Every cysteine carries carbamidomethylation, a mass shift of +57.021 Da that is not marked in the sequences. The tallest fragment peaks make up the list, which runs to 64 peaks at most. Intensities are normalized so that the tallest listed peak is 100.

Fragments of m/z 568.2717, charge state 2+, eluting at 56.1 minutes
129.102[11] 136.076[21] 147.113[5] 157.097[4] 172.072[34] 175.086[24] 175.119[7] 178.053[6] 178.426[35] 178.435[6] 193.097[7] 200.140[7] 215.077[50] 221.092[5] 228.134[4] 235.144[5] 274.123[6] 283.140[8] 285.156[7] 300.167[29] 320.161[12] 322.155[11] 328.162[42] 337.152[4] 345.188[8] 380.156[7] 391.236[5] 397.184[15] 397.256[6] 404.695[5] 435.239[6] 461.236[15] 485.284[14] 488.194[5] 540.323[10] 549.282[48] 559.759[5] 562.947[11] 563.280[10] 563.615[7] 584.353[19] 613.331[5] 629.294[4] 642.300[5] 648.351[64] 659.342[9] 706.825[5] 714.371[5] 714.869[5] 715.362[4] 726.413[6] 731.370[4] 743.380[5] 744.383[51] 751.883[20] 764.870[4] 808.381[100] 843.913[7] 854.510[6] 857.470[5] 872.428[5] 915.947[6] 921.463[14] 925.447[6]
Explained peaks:
175.119: y1+
322.155: y2+
435.239: y3+
549.282: y4+
648.351: y5+
808.381: y6+
404.695: y6++
921.463: y7+
461.236: y7++
215.077: b2+
328.162: b3+
488.194: b4+
485.284: y4-CH4SO+
584.353: y5-CH4SO+
744.383: y6-CH4SO+
857.470: y7-CH4SO+
300.167: a3+
559.759: precursor-NH3++
200.140: int NL-CO
228.134: int NL
274.123: int LC
Interpretation: [+43.0058]-GNLCVNLM[+15.9949]R [0.90]
Calculated monoisotopic mass: 1134.5274 Da
Mass error: +1.3 ppm
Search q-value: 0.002
Protein's organism: Homo sapiens

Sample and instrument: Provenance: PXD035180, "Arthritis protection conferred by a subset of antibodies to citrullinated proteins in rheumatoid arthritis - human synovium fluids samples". Sample organism: Homo sapiens. Recorded for this sample: material: synovial fluid, immunoprecipitated; clinical group: rheumatoid arthritis. Digested with trypsin. Instrument = Orbitrap Fusion Lumos; fragmentation = HCD.